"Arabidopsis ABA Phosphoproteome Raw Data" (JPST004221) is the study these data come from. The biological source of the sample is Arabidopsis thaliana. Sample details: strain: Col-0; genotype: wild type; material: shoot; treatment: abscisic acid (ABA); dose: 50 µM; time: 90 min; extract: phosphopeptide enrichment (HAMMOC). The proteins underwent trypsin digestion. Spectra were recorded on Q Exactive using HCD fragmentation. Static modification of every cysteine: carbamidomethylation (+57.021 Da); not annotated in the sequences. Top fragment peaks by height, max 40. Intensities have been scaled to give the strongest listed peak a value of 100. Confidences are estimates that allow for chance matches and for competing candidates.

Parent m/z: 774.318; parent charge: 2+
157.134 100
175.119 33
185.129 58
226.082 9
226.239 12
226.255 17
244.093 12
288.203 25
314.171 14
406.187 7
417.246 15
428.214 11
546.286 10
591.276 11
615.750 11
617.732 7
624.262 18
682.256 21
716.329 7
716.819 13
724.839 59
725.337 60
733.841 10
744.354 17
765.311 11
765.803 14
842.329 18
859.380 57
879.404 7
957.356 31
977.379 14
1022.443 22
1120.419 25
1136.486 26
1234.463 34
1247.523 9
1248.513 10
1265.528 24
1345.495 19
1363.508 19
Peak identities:
mz,ion
175.119,y_1+ +R
288.203,y_2+ +I
417.246,y_3+ +E
546.286,y_4+ +E
842.329,y_6+ +S[Phospho]E
957.356,y_7+ +D
1120.419,y_8+ +Y
1234.463,y_9+ +N
617.732,y_9++
1363.508,y_10+ +E
682.256,y_10++
185.129,b_2+ +AI
314.171,b_3+ +E
428.214,b_4+ +N
591.276,b_5+ +Y
744.354,y_6-H3PO4+
859.380,y_7-H3PO4+
1022.443,y_8-H3PO4+
1136.486,y_9-H3PO4+
1265.528,y_10-H3PO4+
1345.495,y_10-H2O+
157.134,a_2+
765.311,p-H2O++
765.803,p-NH3++
226.082,int. EN-H2O
244.093,int. EN
Rank 1: AIENYDS[Phospho]EEEIR
Reliability: 0.99
Mods: phosphorylation on S7 | Calculated monoisotopic mass: 1546.6188 Da | Share of listed intensity explained: 72% | Neutral mass: 1546.621 Da